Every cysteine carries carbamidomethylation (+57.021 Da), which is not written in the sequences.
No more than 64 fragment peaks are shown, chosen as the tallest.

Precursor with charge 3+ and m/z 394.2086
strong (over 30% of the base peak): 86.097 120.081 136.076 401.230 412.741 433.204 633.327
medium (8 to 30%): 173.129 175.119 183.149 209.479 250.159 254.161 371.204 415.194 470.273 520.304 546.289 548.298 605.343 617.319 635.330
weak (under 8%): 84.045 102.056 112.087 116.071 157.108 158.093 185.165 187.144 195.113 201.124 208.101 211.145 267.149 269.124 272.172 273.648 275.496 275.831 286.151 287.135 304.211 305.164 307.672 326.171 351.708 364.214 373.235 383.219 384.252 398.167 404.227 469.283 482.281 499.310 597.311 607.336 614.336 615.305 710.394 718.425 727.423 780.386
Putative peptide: RPFFSLEER
Posterior probability: 99%
Modified residues: none
Chemical formula: C54H81N15O15
Theoretical neutral mass: 1179.6037 Da
Intensity explained: 65%
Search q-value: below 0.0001
Source protein: Phosphopantetheine adenylyltransferase (coaD, Q0KEQ3)
Residues: 42-50
Organism: Cupriavidus necator
Neutral mass: 1179.604 Da
Order taken from the database: R1-P2
Fragment annotation: 84.045 (E-H2O immonium), 86.097 (L/I immonium), 102.056 (E immonium), 112.087 (R-NH3 immonium), 120.081 (F immonium), 157.108 (y1-H2O), 158.093 (y1-NH3), 173.129 (SL-CO internal), 175.119 (y1), 201.124 (SL internal), 208.101 (y3-H2O²⁺), 254.161 (b2), 273.648 (y4²⁺), 286.151 (y2-H2O), 287.135 (y2-NH3), 373.235 (a3), 383.219 (b3-H2O), 401.230 (b3), 415.194 (y3-H2O), 433.204 (y3), 520.304 (a4), 546.289 (y4), 548.298 (b4), 607.336 (a5), 615.305 (y5-H2O), 617.319 (b5-H2O), 633.327 (y5), 635.330 (b5), 780.386 (y6)

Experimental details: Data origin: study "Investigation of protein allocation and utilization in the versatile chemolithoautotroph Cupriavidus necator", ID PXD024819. This one is from Cupriavidus necator H16. Conditions of this sample: strain: H16 (DSM 428); genome: GCA_000009285.2; material: whole cells; setting: chemostat steady state; medium: minimal medium, ammonium limitation (fructose carbon source); dilution rate: 0.25 per hour. The protease used was trypsin. The instrument was Q Exactive HF, and the fragmentation method was HCD.